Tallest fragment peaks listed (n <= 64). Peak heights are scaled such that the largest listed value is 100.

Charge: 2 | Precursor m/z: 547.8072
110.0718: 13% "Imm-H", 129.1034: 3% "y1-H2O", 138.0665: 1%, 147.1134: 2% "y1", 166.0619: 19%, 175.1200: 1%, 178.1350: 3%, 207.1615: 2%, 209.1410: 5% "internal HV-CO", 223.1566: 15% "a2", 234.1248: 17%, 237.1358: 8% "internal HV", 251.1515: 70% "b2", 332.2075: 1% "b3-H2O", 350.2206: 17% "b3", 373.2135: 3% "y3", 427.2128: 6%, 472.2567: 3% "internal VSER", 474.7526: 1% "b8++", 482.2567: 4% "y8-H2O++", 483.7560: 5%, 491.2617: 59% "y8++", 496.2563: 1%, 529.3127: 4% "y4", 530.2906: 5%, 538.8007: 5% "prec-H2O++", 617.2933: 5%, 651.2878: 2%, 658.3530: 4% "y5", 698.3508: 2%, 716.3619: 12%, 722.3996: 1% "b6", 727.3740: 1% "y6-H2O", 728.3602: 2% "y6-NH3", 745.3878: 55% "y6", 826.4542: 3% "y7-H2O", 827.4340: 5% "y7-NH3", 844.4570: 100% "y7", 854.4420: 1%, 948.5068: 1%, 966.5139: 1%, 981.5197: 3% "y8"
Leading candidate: LHVSERPEK
ID confidence: 0.99
Calculated monoisotopic mass: 1093.5880 Da
Precursor mass error: +10.8 ppm
Share of listed intensity explained: 82%
Cleavages seen: 7 of 8
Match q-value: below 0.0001
Species: Acididesulfobacillus acetoxydans
Neutral mass: 1093.600 Da

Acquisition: Sampled organism(s): Acididesulfobacillus acetoxydans. Sample details: strain: DSM 29876; material: cells; medium: anoxic basal medium with glycerol and yeast extract; time: mid-exponential phase; treatment: nitrate as electron acceptor (20 mM nitrate). Cleavage enzyme: trypsin. Fragment spectra were generated by HCD and measured on Orbitrap Exploris 480.